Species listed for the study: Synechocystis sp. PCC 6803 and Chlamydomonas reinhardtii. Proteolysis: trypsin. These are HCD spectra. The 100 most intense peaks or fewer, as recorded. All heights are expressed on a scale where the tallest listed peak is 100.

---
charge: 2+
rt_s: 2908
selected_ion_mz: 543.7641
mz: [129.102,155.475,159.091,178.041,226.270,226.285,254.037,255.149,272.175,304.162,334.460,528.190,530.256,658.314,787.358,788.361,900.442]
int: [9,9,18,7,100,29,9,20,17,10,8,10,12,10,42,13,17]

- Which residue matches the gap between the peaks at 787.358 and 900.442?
  The spacing comes out at 113.084. That corresponds to leucine or isoleucine (L/I), residue mass 113.084.

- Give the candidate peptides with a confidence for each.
  WLEQPEER - 0.99

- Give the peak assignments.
  y2 = 304.16, y4 = 530.26, y5 = 658.31, y6 = 787.36, y7 = 900.44, a2 = 272.18, W immonium = 159.09, y6 isotope = 788.36

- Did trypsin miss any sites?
  Missed sites: 0.

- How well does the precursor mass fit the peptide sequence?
  Theory gives m/z 543.7644; the error is then -0.5 ppm.

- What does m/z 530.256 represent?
  That peak, m/z 530.256, is y4: the last 4 residues (PEER), charge 1+.

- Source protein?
  tRNA ligase phosphodiesterase domain-containing protein (CHLRE_07g352800v5, A0A2K3DLH3, Chlamydomonas reinhardtii), residues 891 to 898.